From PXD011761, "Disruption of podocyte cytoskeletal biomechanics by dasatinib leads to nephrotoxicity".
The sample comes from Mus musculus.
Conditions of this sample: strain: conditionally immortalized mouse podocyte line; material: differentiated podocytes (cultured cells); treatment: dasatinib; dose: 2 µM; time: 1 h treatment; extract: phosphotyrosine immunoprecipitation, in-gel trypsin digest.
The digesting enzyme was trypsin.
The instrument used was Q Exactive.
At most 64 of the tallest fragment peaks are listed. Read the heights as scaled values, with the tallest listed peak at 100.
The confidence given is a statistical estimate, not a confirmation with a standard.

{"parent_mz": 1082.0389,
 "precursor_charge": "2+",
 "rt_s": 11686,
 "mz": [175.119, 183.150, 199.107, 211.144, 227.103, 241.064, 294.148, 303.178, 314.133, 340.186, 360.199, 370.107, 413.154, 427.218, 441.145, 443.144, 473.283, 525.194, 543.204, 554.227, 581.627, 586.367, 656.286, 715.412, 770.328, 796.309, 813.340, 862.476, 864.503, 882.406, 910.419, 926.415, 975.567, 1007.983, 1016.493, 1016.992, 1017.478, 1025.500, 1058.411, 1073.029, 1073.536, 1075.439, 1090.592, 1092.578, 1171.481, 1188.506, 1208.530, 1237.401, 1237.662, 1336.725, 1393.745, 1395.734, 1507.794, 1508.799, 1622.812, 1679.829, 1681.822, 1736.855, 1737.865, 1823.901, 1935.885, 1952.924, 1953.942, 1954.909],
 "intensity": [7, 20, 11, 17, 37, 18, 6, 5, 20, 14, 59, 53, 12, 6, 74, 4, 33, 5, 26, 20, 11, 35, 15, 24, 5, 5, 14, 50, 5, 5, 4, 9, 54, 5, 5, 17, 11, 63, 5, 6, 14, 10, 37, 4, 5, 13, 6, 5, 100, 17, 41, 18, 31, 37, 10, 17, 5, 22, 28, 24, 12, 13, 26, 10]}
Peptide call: IPESGGDNGVFDIFELIGGAR - 0.99
PTMs: none | Molecular formula: C96H147N25O32 | Error: -0.5 ppm | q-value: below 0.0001 | Taxon: Mus musculus | Neutral mass: 2162.063 Da
Assignments: 175.12 y1+ | 183.15 a2+ | 199.11 internal PE-CO | 211.14 b2+ | 227.10 internal PE | 303.18 y3+ | 314.13 internal PES | 340.19 b3+ | 360.20 y4+ | 427.22 b4+ | 473.28 y5+ | 543.20 internal PESGGD | 586.37 y6+ | 656.29 b7+ | 715.41 y7+ | 770.33 b8+ | 862.48 y8+ | 926.42 b10+ | 975.57 y9+ | 1016.49 y20-H2O++ | 1016.99 y20-NH3++ | 1025.50 y20++ | 1073.03 precursor-H2O++ | 1073.54 precursor-NH3++ | 1090.59 y10+ | 1171.48 b12-NH3+ | 1188.51 b12+ | 1237.66 y11+ | 1336.73 y12+ | 1393.75 y13+ | 1507.79 y14+ | 1508.80 y14+ isotope | 1622.81 y15+ | 1679.83 y16+ | 1736.86 y17+ | 1737.87 y17+ isotope | 1823.90 y18+ | 1935.89 y19-NH3+ | 1952.92 y19+ | 1953.94 y19+ isotope